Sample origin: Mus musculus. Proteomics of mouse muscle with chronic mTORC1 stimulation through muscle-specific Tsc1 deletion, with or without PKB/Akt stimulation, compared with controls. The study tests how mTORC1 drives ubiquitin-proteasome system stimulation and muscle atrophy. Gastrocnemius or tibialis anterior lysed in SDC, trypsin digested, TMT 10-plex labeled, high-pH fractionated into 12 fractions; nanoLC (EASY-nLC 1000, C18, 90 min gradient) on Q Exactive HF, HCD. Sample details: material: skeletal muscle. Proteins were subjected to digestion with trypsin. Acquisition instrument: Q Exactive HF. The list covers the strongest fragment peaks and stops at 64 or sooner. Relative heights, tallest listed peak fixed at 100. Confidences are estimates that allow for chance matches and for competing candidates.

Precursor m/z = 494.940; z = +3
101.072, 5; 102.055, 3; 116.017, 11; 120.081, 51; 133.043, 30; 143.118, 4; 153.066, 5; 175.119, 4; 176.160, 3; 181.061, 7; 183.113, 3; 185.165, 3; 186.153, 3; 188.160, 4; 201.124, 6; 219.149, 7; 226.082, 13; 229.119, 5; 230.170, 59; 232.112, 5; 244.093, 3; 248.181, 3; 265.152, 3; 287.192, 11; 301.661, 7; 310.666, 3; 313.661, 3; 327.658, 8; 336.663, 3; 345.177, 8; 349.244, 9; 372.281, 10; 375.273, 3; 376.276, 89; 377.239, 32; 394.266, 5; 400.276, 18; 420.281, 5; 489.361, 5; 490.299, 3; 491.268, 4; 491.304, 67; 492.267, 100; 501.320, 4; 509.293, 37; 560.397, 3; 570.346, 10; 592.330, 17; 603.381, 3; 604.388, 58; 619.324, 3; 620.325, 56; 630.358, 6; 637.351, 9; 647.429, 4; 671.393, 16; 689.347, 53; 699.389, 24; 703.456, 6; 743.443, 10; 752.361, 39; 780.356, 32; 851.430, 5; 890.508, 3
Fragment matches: 376.28 = y1 +K[TMT6plex]; 491.30 = y2 +D; 604.39 = y3 +L; 703.46 = y4 +V; 377.24 = b1 +[TMT6plex]-F; 492.27 = b2 +D; 620.33 = b3 +Q; 780.36 = b4 +C[Carbamidomethyl]; 349.24 = a1; 592.33 = a3; 752.36 = a4; 201.12 = internal-LD-CO; 229.12 = internal-LD; 244.09 = internal-DQ; 101.07 = immonium Q; 120.08 = immonium F; 133.04 = immonium C(cam); 230.17 = intact tag
Leading candidate: [TMT6plex]-FDQC[Carbamidomethyl]VLDK[TMT6plex]
Conf.: secure
Elemental formula: C60[13C]8H109N13[15N]2O19S
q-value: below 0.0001
Source protein: NADH dehydrogenase [ubiquinone] 1 alpha subcomplex subunit 8 (Ndufa8, Q9DCJ5)
Location: 107-114
Species: Mus musculus
Observed mass: 1481.798 Da